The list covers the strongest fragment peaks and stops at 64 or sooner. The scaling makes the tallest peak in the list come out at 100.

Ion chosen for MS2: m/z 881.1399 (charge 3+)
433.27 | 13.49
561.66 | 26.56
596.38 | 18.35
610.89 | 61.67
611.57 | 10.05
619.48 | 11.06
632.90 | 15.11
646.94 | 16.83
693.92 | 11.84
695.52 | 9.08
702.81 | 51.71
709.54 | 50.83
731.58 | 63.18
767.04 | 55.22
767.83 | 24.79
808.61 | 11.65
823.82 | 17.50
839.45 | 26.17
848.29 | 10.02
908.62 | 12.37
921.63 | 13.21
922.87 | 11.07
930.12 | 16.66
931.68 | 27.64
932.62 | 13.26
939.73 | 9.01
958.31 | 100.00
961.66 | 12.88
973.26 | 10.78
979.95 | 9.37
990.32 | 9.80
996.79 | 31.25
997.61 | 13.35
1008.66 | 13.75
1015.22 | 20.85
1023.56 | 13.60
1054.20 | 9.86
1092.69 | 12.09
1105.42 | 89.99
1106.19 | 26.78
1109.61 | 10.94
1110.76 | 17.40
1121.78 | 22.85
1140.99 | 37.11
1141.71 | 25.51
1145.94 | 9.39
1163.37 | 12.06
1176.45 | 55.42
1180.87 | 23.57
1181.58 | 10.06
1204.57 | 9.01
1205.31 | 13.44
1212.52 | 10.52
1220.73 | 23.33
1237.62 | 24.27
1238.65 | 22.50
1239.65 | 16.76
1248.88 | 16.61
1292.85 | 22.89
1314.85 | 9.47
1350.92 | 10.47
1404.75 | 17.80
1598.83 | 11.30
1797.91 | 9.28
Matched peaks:
433.27,y5
596.38,y6
709.54,y7
996.79,y10
1109.61,y11
1180.87,y12
1237.62,y13
619.48,y13(2+)
1350.92,y14
1008.66,b9
1121.78,b10
561.66,b10(2+)
1220.73,b11
610.89,b11(2+)
702.81,b13(2+)
731.58,b14(2+)
767.04,b15(2+)
823.82,b16(2+)
931.68,b18(2+)
1023.56,b20(2+)
1105.42,b21(2+)
1140.99,b22(2+)
1176.45,b23(2+)
1092.69,y11-17
958.31,b19-18(2+)
1404.75,b13 or y15-17
997.61,y10 iso1
1238.65,y13 iso1
Top hit: [Formyl]-LHLETDSLALVALGALDTALYAAGSK
Confidence in the match: 0.75
Close rivals: LHLETDS[Formyl]LALVALGALDTALYAAGSK (prob. 0.10)
Too few site-determining ions to place the modification firmly.

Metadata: The sample is from Homo sapiens. Plasma proteomics of human participants challenged with wild-type toxigenic or toxin-negative Salmonella Typhi, compared with uninfected baseline samples. The study asks which host proteins are released in response to typhoid toxin during bacteraemia. Experimental condition: material: blood plasma, immunodepleted of 14 abundant proteins. Digestion was done with trypsin. How were the spectra acquired? On LTQ Orbitrap Elite, using CID. Fragments were measured at unit resolution, so match them within 0.5 m/z.